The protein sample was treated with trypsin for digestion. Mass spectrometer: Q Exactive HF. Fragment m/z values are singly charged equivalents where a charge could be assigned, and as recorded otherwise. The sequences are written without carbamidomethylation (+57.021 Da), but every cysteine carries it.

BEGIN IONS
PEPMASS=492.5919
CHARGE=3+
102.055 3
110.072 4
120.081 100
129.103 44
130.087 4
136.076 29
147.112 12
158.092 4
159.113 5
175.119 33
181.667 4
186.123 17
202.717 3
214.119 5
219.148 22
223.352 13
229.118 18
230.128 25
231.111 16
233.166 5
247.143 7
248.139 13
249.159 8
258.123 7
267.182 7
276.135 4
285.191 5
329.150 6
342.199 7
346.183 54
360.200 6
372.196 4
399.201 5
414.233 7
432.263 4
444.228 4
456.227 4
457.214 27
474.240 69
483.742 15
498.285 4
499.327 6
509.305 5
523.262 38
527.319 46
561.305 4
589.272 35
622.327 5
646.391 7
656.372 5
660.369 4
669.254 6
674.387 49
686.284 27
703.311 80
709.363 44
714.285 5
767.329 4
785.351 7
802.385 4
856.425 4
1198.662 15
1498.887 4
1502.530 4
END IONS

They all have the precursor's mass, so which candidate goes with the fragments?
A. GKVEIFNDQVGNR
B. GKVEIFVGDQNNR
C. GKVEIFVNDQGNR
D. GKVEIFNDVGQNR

C, that is, GKVEIFVNDQGNR.

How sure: 99%
Annotation: [(102.055, "E immonium"), (120.081, "F immonium"), (158.092, "y1-NH3"), (175.119, "y1"), (186.123, "b2"), (214.119, "internal-VN"), (219.148, "internal-FV-CO"), (229.118, "internal-VE"), (247.143, "internal-FV"), (267.182, "b3-H2O"), (285.191, "b3"), (346.183, "y3"), (414.233, "b4"), (457.214, "y4-NH3"), (474.240, "y4"), (499.327, "a5"), (509.305, "b5-H2O"), (523.262, "y9-NH3++"), (527.319, "b5"), (589.272, "y5"), (646.391, "a6"), (656.372, "b6-H2O"), (674.387, "b6"), (686.284, "y6-NH3"), (703.311, "y6"), (785.351, "y7-NH3"), (802.385, "y7")]